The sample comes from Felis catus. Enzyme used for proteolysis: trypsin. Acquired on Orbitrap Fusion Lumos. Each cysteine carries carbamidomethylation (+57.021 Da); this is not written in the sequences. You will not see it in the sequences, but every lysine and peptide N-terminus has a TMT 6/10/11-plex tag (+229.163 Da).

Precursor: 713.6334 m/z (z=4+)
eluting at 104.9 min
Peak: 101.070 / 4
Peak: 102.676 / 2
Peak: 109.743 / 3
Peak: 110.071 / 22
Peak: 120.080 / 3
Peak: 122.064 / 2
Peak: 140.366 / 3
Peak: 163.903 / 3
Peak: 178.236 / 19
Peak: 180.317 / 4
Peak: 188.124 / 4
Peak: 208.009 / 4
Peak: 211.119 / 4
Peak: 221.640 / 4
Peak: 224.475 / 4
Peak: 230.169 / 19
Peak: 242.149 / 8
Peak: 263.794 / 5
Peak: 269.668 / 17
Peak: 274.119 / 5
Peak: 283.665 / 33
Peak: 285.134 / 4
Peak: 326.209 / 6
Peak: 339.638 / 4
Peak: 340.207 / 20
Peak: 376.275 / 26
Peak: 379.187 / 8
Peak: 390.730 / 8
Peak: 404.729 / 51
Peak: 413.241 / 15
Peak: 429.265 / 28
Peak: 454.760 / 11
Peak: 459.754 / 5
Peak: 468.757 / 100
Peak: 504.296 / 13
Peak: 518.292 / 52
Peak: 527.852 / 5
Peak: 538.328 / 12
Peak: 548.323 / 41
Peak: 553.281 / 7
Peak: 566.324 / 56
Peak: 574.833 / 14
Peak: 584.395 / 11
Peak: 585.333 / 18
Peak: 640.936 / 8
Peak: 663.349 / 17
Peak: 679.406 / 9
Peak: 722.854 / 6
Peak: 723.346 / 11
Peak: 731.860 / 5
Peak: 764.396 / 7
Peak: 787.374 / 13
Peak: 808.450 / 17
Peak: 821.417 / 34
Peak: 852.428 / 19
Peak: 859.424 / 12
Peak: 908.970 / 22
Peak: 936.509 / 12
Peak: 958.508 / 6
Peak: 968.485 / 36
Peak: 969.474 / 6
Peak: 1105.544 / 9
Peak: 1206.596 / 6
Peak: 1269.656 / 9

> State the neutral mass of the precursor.
Mass (neutral) 2850.504 Da, computed as (m/z − 1.00728) × 4.

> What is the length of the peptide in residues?
Length: 21 residues.

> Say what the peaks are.
376.28,y1 +K
548.32,y3 +GD
663.35,y4 +N[Deamidated]
764.40,y5 +T
821.42,y6 +G
968.49,y7 +F
1105.54,y8 +H
553.28,y8^2
1206.60,y9 +T
731.86,y11^2 +QQ
852.43,y13^2 +LQ
908.97,y14^2 +L
958.51,y15^2 +V
429.27,b2 +AQ
566.32,b3 +H
283.67,b3^2
679.41,b4 +L
340.21,b4^2
808.45,b5 +E
404.73,b5^2
936.51,b6 +Q
468.76,b6^2
518.29,b7^2 +V
574.83,b8^2 +L
722.85,y11-H2O^2
723.35,y11-NH3^2
787.37,y12-NH3^2
459.75,b6-H2O^2
538.33,a3
242.15,internal LQ
285.13,internal HF
101.07,imm Q
110.07,imm H
120.08,imm F
230.17,tag ion

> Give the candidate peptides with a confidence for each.
* AQHLEQVLLQQQTHFGTN[Deamidated]GDK, 99%

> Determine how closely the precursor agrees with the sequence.
The error is +0.5 ppm relative to the theoretical m/z of 713.6330.

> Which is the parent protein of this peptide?
Lactotransferrin (LTF, A0ABI7ZHK1), residues 623 to 643.

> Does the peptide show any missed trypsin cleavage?
Zero missed sites.